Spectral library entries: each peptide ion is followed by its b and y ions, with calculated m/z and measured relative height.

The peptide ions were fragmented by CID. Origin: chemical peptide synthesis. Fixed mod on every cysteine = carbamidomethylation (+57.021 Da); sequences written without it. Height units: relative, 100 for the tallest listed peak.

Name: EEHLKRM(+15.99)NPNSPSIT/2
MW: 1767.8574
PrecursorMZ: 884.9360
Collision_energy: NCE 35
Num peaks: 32
320.182 1 y3
396.151 14 b3
417.234 22 y4
504.266 8 y5
509.235 14 b4
527.759 1 b8++
576.285 1 b9++
618.309 2 y6
630.822 1 y11++
633.306 5 b10++
637.330 7 b5
676.822 24 b11++
687.364 11 y12++
715.362 33 y7
725.349 5 b12++
755.893 56 y13++
768.865 13 b13++
793.432 67 b6
820.415 27 y14++
825.407 100 b14++
829.405 6 y8
940.467 6 b7
976.440 3 y9
1054.510 39 b8
1132.542 27 y10
1151.563 2 b9
1260.636 19 y11
1265.606 12 b10
1352.638 13 b11
1373.721 6 y12
1449.690 1 b12
1510.779 1 y13

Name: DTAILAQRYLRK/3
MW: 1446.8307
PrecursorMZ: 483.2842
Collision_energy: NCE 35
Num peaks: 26
147.113 1 y1
152.111 1 y2++
217.082 10 b2
288.119 8 b3
290.184 1 y4++
303.214 1 y2
368.235 2 y5++
401.203 7 b4
416.298 1 y3
432.264 4 y6++
435.246 6 b8++
467.783 25 y7++
514.287 3 b5
516.777 5 b9++
573.319 1 b10++
579.361 2 y4
580.867 51 y9++
585.324 1 b6
616.385 100 y10++
651.370 4 b11++
666.909 1 y11++
713.383 1 b7
735.462 1 y5
863.521 1 y6
869.484 1 b8
1032.547 1 b9

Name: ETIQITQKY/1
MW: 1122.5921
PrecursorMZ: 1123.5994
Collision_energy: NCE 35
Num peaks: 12
344.182 2 b3
438.235 10 y3
472.240 14 b4
539.282 33 y4
585.324 19 b5
652.366 100 y5
686.372 7 b6
780.425 11 y6
814.430 17 b7
893.509 10 y7
942.525 39 b8
994.557 6 y8

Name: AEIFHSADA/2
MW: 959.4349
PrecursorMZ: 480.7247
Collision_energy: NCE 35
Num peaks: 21
201.087 47 b2
205.082 18 y2
276.119 1 y3
299.653 1 b5++
314.171 12 b3
324.143 1 y6++
343.169 2 b6++
363.151 4 y4
378.687 1 b7++
380.685 24 y7++
436.201 100 b8++
445.206 6 y8++
461.239 4 b4
500.210 9 y5
598.298 7 b5
647.278 35 y6
685.330 2 b6
756.367 31 b7
760.362 83 y7
871.394 18 b8
889.405 2 y8